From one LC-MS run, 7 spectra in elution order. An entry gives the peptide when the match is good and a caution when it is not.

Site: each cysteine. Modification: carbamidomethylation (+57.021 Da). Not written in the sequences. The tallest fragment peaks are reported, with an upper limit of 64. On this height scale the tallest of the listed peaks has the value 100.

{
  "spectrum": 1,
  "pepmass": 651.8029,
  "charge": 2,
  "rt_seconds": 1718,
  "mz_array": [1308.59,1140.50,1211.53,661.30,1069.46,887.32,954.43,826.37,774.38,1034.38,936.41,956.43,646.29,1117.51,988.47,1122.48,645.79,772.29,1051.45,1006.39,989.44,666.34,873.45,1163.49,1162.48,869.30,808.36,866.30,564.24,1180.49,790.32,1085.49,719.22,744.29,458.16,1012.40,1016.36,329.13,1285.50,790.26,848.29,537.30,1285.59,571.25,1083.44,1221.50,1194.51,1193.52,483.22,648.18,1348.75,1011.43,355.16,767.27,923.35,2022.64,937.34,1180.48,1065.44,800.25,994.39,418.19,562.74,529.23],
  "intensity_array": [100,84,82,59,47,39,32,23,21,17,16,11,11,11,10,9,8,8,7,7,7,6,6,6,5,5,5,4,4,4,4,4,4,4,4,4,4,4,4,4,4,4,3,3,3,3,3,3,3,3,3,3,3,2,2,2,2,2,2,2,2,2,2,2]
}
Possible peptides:
1. GQEDVLPCAEGK [fairly confident, 90%]
Annotated peaks: 529.23 b5, 564.24 y5, 661.30 y6, 774.38 y7, 873.45 y8, 988.47 y9, 1117.51 y10

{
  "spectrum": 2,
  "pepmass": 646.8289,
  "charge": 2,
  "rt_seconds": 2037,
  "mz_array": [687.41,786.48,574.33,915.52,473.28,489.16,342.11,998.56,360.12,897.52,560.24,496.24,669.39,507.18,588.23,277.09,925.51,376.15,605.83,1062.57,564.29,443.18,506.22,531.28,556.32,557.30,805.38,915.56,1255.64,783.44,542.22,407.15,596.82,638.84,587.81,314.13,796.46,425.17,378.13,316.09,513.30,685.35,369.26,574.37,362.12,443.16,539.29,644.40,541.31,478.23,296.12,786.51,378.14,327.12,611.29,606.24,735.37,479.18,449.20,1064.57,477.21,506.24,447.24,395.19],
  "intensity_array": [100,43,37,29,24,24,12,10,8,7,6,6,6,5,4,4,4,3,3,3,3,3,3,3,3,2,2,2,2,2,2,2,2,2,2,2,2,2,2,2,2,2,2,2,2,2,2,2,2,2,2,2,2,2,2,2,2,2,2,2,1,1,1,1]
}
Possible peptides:
1. ETM[+15.9949]EVLTGQIR [confident, 99%]
Annotated peaks: 277.09 int(M[+15.9949]E), 360.12 b3-18, 376.15 int(M[+15.9949]EV), 378.13 b3, 443.18 b4-64, 473.28 y4, 479.18 a4, 489.16 b4-18, 507.18 b4, 556.32 y5-18, 557.30 y5-17, 574.33 y5, 588.23 b5-18, 606.24 b5, 687.41 y6, 786.48 y7, 897.52 y8-18, 915.52 y8, 998.56 y9-64, 1062.57 y9

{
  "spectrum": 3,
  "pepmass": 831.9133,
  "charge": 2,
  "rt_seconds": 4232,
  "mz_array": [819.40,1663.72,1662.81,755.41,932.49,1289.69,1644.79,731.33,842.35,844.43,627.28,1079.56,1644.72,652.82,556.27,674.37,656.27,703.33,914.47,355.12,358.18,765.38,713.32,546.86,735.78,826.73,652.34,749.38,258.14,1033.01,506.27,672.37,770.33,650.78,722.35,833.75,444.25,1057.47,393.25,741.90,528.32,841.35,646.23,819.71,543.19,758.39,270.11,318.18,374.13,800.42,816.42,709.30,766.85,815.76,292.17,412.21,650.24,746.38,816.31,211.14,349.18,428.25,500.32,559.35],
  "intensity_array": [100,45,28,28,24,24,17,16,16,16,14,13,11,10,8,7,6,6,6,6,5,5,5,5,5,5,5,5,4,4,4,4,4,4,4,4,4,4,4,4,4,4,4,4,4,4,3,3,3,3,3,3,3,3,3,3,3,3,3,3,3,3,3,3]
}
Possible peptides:
1. GDSGGPLFLPM[+15.9949]LGSGNK [fairly confident, 90%]
Annotated peaks: 258.14 int(LGS), 318.18 y3, 374.13 b5, 713.32 b8-18, 722.35 y7, 731.33 b8, 755.41 y8-64, 816.42 a9, 819.40 y8, 844.43 b9, 914.47 y9-18, 932.49 y9, 1079.56 y10, 1289.69 y12, 1662.81 p

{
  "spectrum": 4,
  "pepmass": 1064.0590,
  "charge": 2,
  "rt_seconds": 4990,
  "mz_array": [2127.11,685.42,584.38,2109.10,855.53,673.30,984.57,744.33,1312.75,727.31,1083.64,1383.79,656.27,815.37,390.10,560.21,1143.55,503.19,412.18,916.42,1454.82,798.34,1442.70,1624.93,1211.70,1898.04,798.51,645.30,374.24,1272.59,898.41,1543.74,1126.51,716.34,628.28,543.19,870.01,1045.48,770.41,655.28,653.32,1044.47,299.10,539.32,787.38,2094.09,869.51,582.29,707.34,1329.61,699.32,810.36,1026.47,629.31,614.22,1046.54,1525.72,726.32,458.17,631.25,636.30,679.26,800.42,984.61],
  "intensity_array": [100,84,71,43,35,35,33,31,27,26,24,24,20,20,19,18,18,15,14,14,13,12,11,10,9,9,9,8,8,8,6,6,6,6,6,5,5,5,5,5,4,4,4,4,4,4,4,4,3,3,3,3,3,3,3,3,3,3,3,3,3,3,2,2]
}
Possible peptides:
1. DNCIGLAATQVEGITPLNLK [confident, 99%]
Annotated peaks: 374.24 y3, 390.10 b3, 503.19 b4, 543.19 b5-17, 560.21 b5, 584.38 y5, 645.30 a6, 655.28 b6-18, 656.27 b6-17, 673.30 b6, 685.42 y6, 716.34 a7, 726.32 b7-18, 727.31 b7-17, 744.33 b7, 787.38 a8, 798.34 b8-17, 798.51 y7, 815.37 b8, 855.53 y8, 869.51 y17^2+, 870.01 y17^2+ M+1, 898.41 b9-18, 916.42 b9, 984.57 y9, 1026.47 b10-18, 1044.47 b10, 1045.48 b10 M+1, 1083.64 y10, 1126.51 b11-17, 1143.55 b11, 1211.70 y11, 1272.59 b12, 1312.75 y12, 1329.61 b13, 1383.79 y13, 1442.70 b14, 1454.82 y14, 1525.72 b15-18, 1543.74 b15, 1624.93 y16, 1898.04 y18, 2127.11 p

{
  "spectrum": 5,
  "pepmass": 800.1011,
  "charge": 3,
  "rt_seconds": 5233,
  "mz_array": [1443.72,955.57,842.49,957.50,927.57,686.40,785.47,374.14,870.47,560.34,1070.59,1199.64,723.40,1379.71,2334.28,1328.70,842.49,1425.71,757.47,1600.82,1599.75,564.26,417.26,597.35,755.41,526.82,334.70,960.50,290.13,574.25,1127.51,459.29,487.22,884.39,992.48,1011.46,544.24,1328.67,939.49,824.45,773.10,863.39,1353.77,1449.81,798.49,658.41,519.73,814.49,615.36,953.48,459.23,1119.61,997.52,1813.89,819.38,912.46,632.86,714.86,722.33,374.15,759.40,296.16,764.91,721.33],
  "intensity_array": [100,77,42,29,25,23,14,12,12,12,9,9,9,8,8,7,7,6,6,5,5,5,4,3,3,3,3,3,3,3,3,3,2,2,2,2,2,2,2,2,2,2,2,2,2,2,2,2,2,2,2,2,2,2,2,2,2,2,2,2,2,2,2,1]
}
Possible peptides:
1. RIFPTAVGLPM[+15.9949]ELSFYTAAVAK [confident, 99%]
Annotated peaks: 334.70 b6-18^2+, 374.14 int(PM[+15.9949]E), 417.26 b3, 459.29 y5, 487.22 int(LPM[+15.9949]E), 526.82 b10^2+, 560.34 y6, 574.25 int(PM[+15.9949]ELS), 597.35 b5-18, 615.36 b5, 658.41 a6, 686.40 b6, 723.40 y7, 757.47 a7, 764.91 b14^2+, 785.47 b7, 814.49 a8, 842.49 b8, 870.47 y8, 927.57 a9, 939.49 y9-18, 955.57 b9, 957.50 y9, 1070.59 y10, 1199.64 p^2+, 1328.70 b12, 1379.71 y13-64, 1425.71 y13-18, 1443.72 y13

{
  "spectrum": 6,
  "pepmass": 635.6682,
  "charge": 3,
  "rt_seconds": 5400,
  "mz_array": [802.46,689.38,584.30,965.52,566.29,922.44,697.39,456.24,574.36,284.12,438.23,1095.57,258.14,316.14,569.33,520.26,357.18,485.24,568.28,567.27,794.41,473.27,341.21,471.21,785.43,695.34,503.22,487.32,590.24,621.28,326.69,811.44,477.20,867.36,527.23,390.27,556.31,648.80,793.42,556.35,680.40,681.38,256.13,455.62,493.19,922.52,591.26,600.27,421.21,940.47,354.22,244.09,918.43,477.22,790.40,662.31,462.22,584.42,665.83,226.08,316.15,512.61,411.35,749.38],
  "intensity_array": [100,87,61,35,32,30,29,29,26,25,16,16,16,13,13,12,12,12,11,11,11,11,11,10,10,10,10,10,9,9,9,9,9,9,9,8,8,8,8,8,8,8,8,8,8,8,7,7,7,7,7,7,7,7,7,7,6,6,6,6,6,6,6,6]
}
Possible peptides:
1. QVIDQLNEYLDSVIQK [confident, 99%]
Annotated peaks: 258.14 y2-17, 341.21 b3, 357.18 int(IDQ), 438.23 b4-18, 456.24 b4, 485.24 int(QLNE), 487.32 y4, 556.31 a5, 556.35 y5-18, 566.29 b5-18, 567.27 b5-17, 574.36 y5, 584.30 b5, 689.38 y6, 697.39 b6, 785.43 y7-17, 793.42 b7-18, 794.41 b7-17, 802.46 y7, 811.44 b7, 940.47 b8, 965.52 y8

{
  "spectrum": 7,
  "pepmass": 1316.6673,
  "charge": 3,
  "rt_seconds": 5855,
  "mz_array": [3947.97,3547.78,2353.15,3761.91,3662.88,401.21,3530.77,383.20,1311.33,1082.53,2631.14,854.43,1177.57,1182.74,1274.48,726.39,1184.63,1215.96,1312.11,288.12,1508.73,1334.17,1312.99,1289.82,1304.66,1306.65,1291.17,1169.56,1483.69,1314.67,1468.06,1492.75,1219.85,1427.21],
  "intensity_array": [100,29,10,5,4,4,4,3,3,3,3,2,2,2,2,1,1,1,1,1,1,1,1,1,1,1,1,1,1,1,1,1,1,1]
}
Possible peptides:
1. DATLPNLELDSISLLGANGPHCNAIGTTSVFAIYQFK [tentative, 60%]
Annotated peaks: 288.12 b3, 383.20 b4-18, 401.21 b4, 854.43 b8, 1082.53 b10, 1169.56 b11, 2353.15 y22, 3530.77 y33-17, 3547.78 y33, 3761.91 y35, 3947.97 p

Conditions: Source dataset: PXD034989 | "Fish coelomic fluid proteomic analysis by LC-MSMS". Digest: trypsin. MS instrument: timsTOF Pro.